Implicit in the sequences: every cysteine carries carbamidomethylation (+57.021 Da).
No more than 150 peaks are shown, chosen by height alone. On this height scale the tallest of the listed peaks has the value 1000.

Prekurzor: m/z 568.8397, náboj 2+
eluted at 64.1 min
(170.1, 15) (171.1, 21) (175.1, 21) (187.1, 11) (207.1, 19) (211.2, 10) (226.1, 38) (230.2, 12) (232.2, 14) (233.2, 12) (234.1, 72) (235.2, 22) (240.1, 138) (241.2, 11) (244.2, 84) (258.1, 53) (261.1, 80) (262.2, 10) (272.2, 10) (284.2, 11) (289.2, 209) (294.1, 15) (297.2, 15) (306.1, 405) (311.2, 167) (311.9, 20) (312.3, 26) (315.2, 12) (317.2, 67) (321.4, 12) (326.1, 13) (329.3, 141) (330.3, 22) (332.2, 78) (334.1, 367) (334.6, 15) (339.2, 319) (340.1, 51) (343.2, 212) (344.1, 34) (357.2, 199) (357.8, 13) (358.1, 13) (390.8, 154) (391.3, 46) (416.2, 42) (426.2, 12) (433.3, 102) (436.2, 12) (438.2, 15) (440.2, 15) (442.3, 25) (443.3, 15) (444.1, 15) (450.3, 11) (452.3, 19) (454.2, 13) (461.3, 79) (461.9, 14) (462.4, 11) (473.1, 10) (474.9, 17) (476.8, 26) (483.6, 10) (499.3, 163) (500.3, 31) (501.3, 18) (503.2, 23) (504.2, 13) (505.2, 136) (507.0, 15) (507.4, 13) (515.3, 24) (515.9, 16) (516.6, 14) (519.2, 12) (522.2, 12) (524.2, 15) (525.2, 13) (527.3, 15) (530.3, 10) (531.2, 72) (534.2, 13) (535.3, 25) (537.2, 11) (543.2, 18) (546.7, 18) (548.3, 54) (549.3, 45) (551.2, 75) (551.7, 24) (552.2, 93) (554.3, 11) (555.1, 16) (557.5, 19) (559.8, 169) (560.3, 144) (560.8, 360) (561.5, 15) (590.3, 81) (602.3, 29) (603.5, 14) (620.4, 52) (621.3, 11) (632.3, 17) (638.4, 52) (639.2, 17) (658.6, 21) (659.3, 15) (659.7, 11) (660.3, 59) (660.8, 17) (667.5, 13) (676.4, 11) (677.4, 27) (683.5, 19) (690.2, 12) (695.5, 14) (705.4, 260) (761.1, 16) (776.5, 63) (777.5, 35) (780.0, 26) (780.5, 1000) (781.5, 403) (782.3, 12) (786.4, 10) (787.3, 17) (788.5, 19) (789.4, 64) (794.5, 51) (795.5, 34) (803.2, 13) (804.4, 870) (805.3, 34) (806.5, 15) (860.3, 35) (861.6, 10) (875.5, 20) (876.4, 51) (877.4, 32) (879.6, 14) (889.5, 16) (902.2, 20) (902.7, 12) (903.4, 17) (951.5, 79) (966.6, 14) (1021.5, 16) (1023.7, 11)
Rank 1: IGSVPLAGVPAR
Confidence: very strong, 99%
Could also be: nothing close
Chemical formula: C51H89N15O14; Mass error: -5.7 ppm; Intensity explained: 40%; Observed mass: 1135.665 Da; Stretches of unproven order: I1-G2, P5-A7, P10-A11
Assigned peaks: y8+ 780.5, y8+ iso1 781.5, precursor-NH3++ 560.8, b4-H2O+ 339.2, y3+ 343.2, b4+ 357.2, precursor-H2O++ 559.8, y5+ 499.3, y8++ 390.8, a4+ 329.3, b3-H2O+ 240.1, b9-H2O+ 776.5, b3+ 258.1, b7-H2O+ 620.4, b7+ 638.4, b9+ 794.5, b9-H2O+ iso1 777.5, b9+ iso1 795.5, y5+ iso1 500.3, b8-H2O+ 677.4, y4+ 442.3, b2+ 171.1, y1+ 175.1, b7+ iso1 639.2, b7-H2O+ iso1 621.3

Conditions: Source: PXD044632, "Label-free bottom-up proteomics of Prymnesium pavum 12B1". The biological material was derived from Prymnesium parvum. Conditions of this sample: strain: 12B1; material: lyophilized cell pellet; extract: tryptic peptides (urea/SDS lysate). Digestion of the proteins employed trypsin. Instrument = Orbitrap Fusion; fragmentation = CID. Fragment m/z values are accurate only to about 0.5.